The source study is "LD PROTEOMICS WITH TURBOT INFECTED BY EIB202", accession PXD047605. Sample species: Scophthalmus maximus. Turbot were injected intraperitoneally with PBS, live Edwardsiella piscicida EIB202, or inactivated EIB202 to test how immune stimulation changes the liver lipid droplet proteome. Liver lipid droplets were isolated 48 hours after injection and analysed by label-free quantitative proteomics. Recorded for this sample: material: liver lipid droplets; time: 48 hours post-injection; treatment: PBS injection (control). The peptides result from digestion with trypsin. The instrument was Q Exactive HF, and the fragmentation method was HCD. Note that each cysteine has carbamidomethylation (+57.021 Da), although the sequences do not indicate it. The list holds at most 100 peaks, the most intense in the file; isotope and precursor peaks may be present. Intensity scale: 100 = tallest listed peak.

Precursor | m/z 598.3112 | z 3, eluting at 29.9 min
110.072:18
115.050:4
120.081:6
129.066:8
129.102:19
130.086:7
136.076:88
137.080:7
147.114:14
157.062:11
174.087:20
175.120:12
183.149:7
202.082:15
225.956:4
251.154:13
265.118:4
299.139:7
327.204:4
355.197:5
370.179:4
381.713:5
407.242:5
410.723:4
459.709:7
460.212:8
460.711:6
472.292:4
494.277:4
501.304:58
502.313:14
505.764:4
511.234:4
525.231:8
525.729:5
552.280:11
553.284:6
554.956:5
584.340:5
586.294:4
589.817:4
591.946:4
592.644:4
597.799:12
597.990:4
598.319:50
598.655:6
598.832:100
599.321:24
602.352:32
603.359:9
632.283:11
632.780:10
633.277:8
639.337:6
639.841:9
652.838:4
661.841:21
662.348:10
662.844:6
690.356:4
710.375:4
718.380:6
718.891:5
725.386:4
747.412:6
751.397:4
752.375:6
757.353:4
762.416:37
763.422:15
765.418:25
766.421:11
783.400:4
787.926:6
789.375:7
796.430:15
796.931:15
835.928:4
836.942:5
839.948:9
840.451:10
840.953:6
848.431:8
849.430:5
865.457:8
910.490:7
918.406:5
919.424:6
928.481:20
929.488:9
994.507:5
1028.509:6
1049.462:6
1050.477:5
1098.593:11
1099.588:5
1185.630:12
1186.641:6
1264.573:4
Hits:
- NSGVIHSGIYYTPGSLK (0.99)
Calculated monoisotopic mass: 1791.9155 Da
Precursor mass error: -2.1 ppm
Measured neutral mass: 1791.912 Da
Specificity: one end was not made by the enzyme
Order taken from the database: G3-V4, P13-L16
Ions assigned: [(136.076, "Imm-Y"), (501.304, "y5+"), (602.352, "y6+"), (765.418, "y7+"), (661.841, "y12++"), (174.087, "a2+"), (928.481, "y8+"), (129.102, "y1-H2O+"), (110.072, "Imm-H"), (202.082, "b2+"), (796.430, "y15++"), (796.931, "y15++ iso1"), (147.114, "y1+"), (251.154, "y5++"), (1185.630, "y11+"), (766.421, "y7+ iso1"), (1098.593, "y10+"), (840.451, "y16++ iso1"), (662.348, "y12++ iso1"), (839.948, "y16++"), (929.488, "y8+ iso1"), (603.359, "y6+ iso1"), (848.431, "b9-NH3+"), (865.457, "b9+"), (130.086, "y1-NH3+"), (137.080, "Imm-Y iso1"), (787.926, "y15-NH3++"), (718.380, "y13++"), (747.412, "y7-H2O+"), (840.953, "y16++ iso2"), (1028.509, "b10+"), (752.375, "b8+"), (662.844, "y12++ iso2"), (1186.641, "y11+ iso1"), (849.430, "b9-NH3+ iso1"), (1099.588, "y10+ iso1"), (407.242, "int(GVIH)"), (584.340, "y6-H2O+"), (355.197, "int(PGSL)"), (505.764, "b10-H2O++"), (265.118, "int(YT)"), (652.838, "y12-H2O++"), (592.644, "precursor-NH3+++")]